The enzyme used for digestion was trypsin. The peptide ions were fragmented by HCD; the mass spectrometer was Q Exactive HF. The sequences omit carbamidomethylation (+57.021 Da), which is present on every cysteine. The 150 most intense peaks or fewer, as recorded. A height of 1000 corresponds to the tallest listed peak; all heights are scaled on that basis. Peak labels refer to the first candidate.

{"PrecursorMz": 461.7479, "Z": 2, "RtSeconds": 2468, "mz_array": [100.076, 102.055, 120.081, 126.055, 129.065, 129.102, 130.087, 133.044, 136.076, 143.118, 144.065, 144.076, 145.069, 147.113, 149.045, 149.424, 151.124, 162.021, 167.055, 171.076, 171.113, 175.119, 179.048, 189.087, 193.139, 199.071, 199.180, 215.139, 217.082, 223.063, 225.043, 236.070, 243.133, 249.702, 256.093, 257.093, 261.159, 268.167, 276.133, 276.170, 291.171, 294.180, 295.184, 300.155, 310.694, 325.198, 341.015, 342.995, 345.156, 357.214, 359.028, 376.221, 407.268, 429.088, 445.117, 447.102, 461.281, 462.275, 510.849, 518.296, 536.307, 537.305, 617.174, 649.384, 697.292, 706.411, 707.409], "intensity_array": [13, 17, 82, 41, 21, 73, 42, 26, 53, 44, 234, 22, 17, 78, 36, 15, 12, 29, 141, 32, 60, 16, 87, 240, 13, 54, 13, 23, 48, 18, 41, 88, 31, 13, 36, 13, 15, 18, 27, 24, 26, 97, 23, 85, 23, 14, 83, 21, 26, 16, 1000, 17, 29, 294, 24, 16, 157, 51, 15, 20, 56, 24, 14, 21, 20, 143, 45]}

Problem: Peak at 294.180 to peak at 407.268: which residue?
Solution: The two peaks differ by 113.088; this matches leucine or isoleucine (L/I), residue mass 113.084.

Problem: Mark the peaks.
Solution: 102.055 = immonium E; 120.081 = immonium F; 129.102 = y1-H2O; 130.087 = y1-NH3; 147.113 = y1; 189.087 = a2; 199.071 = b2-H2O; 217.082 = b2; 256.093 = b3-H2O; 257.093 = b3-H2O iso1; 276.170 = y2-H2O; 294.180 = y2; 295.184 = y2 iso1; 300.155 = int GIE; 325.198 = y5++; 407.268 = y3; 518.296 = y4-H2O; 536.307 = y4; 649.384 = y5; 706.411 = y6; 707.409 = y6 iso1

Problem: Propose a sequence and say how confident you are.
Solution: DTGIELFK (very strong)

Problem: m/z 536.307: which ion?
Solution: The ion y4 gives the peak at m/z 536.307; it corresponds to the last 4 residues (ELFK), charge 1+.